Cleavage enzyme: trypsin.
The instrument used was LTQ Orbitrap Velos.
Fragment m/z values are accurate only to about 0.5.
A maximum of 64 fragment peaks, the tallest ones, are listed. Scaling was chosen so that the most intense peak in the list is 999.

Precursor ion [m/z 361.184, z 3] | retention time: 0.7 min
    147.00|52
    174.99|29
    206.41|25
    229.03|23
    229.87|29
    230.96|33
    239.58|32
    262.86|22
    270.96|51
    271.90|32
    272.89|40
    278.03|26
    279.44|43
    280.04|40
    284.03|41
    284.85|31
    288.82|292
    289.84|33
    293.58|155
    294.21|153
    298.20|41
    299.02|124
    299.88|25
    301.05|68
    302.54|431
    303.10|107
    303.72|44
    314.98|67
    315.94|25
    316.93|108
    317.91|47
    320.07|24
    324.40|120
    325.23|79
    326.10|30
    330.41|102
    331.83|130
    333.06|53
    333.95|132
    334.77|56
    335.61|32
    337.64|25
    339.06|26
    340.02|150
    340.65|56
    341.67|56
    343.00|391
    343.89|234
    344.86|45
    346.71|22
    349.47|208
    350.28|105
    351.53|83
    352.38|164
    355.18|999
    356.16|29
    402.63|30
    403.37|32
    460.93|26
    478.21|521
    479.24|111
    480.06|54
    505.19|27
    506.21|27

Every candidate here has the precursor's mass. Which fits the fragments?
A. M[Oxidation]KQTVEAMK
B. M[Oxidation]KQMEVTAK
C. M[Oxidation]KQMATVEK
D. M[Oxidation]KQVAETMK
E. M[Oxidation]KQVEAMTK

Which one? A, M[Oxidation]KQTVEAMK.

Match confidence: fairly confident
Marked peaks: 478.21: y4+; 340.02: y6++ +TV; 505.19: b4+; 302.54: b5++ +V; 355.18: parent-H2O+++; 479.24: y4+ iso1